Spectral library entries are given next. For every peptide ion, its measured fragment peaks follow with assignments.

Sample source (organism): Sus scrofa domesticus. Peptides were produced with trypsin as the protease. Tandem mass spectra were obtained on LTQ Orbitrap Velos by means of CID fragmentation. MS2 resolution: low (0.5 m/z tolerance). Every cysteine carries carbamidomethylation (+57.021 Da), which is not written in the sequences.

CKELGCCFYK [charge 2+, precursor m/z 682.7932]
197.2	4
199.2	5
221.1	4
227.2	5
271.1	32 = b2-H2O
272.2	23
283.7	3
289.2	14 = b2
292.3	5 = y2-H2O
310.3	22 = y2
340.4	6
353.5	5
365.4	3
382.3	4
383.2	14
384.2	4
396.4	4
399.3	6
400.3	14 = b3-H2O
401.4	12
402.3	3
411.3	5
418.4	49 = b3
419.3	5 = b3 iso1
422.2	4
442.3	5
457.4	9 = y3
473.4	4
475.1	3
485.6	4
486.3	4
509.8	5
513.4	4 = b4-H2O
514.2	11 = b4-NH3
519.1	5
525.2	3
528.5	5
530.5	8
531.4	17 = b4
538.2	6
545.7	6
557.1	7
562.6	8
567.5	5
569.0	5
570.4	4 = b5-H2O
588.4	7 = b5
598.0	6
601.6	4
603.1	13 = y9++
605.9	3
617.3	18 = y4
618.2	7 = y4 iso1
628.6	13
630.6	6
633.6	8
637.4	10
646.3	6
647.4	17
651.0	48
706.4	4
743.4	3
748.5	3 = b6
759.6	9
760.6	6
776.4	13
777.5	18 = y5
778.5	3 = y5 iso1
782.4	5
804.9	4
829.4	4
830.5	6
834.4	100 = y6
835.4	31 = y6 iso1
846.6	11
859.7	10
861.0	6
862.6	7
865.2	6
890.5	3
923.8	10
930.6	3 = y7-NH3
943.9	3
946.3	3
947.5	75 = y7
948.4	29 = y7 iso1
1037.6	6
1038.7	3
1052.6	4
1055.5	9 = b8
1058.5	15 = y8-H2O
1059.6	7
1060.6	5
1076.5	85 = y8
1077.6	34 = y8 iso1
1200.6	8 = b9-H2O
1201.6	4
1218.6	5 = b9
1219.5	11
1236.5	3
ID confidence: 99%

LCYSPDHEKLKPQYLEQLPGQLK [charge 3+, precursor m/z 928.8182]
274.3	11 = b2
283.3	13
371.4	12
389.3	11
445.4	11 = y4
469.3	10
479.3	10
490.4	21
506.3	12 = b4-H2O
507.3	12
518.7	10
524.3	17 = b4
525.3	13
542.4	100 = y5
543.5	32 = y5 iso1
622.4	9 = b10++
637.5	19 = y6-H2O
655.5	40 = y6
684.4	12
686.9	14
707.8	35 = y12++
720.6	21
735.6	13
736.5	10
740.5	17
743.4	14
758.5	10
766.7	27
771.6	36 = y13++
783.6	27 = y7
784.7	19
790.5	15
798.7	10
804.2	16
817.1	30
838.6	17
841.9	11
848.6	13
849.5	15
854.6	11
860.6	12
861.7	9
867.7	14
872.6	12
873.4	16 = b7
874.6	16
880.4	20
881.1	17
891.5	24
892.4	41 = y15++
893.7	13
894.7	12
895.8	12
952.5	21
983.5	28
1000.7	16
1001.9	19 = b16++
1002.6	26 = b8
1025.6	74 = y9 or y17++
1026.7	19
1038.9	10
1057.2	14
1058.6	10
1066.2	12
1073.6	9
1098.7	18
1100.9	14
1105.6	12
1112.8	16
1113.6	10
1118.3	9
1122.4	72 = b18++
1123.4	53
1131.1	67 = y19++
1131.9	67
1137.4	12
1162.6	14
1175.0	17 = y20++
1185.0	19
1188.7	26 = y10
1189.8	21 = y10 iso1
1225.6	24 = b10-H2O
1227.6	10
1238.5	17
1243.3	14
1244.0	11
1247.4	15
1255.8	20
1257.1	46
1258.0	14
1263.6	15
1316.1	9
1319.9	13 = b22++
1354.6	9
1371.8	36 = b11
1372.8	20 = b11 iso1
1374.0	12
1413.9	61 = y12
1414.9	69
1415.9	24
ID confidence: 99%

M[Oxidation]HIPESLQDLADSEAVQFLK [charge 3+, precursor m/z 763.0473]
227.1	26
255.1	14
260.3	49 = y2
261.2	12
285.1	20 = b2
334.3	11
390.3	29
398.2	19 = b3
403.4	15
407.5	100 = y3
408.6	23 = y3 iso1
444.2	22
485.3	16
500.3	21
513.4	11
516.8	26
518.7	18
533.2	30
535.3	84 = y4
539.2	22
540.7	22
545.8	13
559.2	32
565.3	15
575.2	18
576.4	13
583.3	18
596.4	26 = a5
612.1	11
614.4	23
615.6	13
617.2	11
624.4	16 = b5
628.8	16
634.4	62 = y5
635.2	47
647.1	17
657.4	11
668.4	18 = y12++
670.0	15
671.4	15
679.7	15
688.5	40
691.2	12
704.3	12
705.6	18 = y6
706.5	41
711.4	22 = b6
712.5	13 = b6 iso1
719.0	34
728.2	58
731.5	12
733.6	20
735.8	32
792.0	24 = b14++
795.6	20
803.0	13
828.6	11
834.6	16 = y7
841.6	43
846.0	22
864.0	35
868.3	60
870.6	15
871.4	16
876.9	14 = b16++
878.0	43
899.7	24
921.6	38 = y8
922.5	16 = y8 iso1
936.4	15
941.2	46 = b17++
942.0	13
949.6	19
952.6	25 = b8
958.4	55
973.4	11
996.6	31
1000.6	12
1006.1	40
1015.0	41
1018.5	11
1030.7	13
1036.6	39 = y9
1037.4	15
1038.3	11
1041.0	27
1053.8	21
1055.5	19
1058.8	20
1071.5	67 = b19++
1072.2	16
1088.7	17
1089.4	11
1107.6	46 = y10
1111.6	20
1130.6	11
1165.5	27
1172.6	35
1199.5	29
ID confidence: 99%